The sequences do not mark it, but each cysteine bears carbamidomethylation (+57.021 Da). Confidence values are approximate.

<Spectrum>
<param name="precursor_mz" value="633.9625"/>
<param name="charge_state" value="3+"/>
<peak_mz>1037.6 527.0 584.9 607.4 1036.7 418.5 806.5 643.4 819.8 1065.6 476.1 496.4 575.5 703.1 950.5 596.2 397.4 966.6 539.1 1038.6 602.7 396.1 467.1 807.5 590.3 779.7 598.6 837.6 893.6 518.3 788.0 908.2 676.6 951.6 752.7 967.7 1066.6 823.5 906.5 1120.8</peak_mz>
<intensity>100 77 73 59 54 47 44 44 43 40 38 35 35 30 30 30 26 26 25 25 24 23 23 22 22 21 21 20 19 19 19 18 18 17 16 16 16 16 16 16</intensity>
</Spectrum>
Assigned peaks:
496.4,y3
643.4,y4
1065.6,y8
607.4,b5
418.5,b7^2+
1120.8,b10
703.1,b12^2+
476.1,y7^2+ or b8^2+
590.3,y9^2+ or b5-NH3
950.5,y7 or b8
1066.6,y8 iso1
Proposed peptides:
* (+42.01)-S(+79.97)VIKGNNDVAHM(+15.99)K(+42.01)HK(+42.01) [favoured, 65%]
* S(+79.97)VIK(+42.01)GNNDVAHM(+15.99)K(+42.01)HK(+42.01) [outside chance, 35%]
Precursor neutral mass: 1898.866 Da

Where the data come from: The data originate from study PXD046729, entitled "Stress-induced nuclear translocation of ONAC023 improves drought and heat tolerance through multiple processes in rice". Sample organism: Oryza sativa. Sample conditions: strain: Zhonghua 11 (japonica); material: seedlings; extract: anti-FLAG immunoprecipitation, in-gel trypsin digest. Which instrument? LTQ Orbitrap Velos. Fragment masses are of low resolution, good to about 0.5 m/z.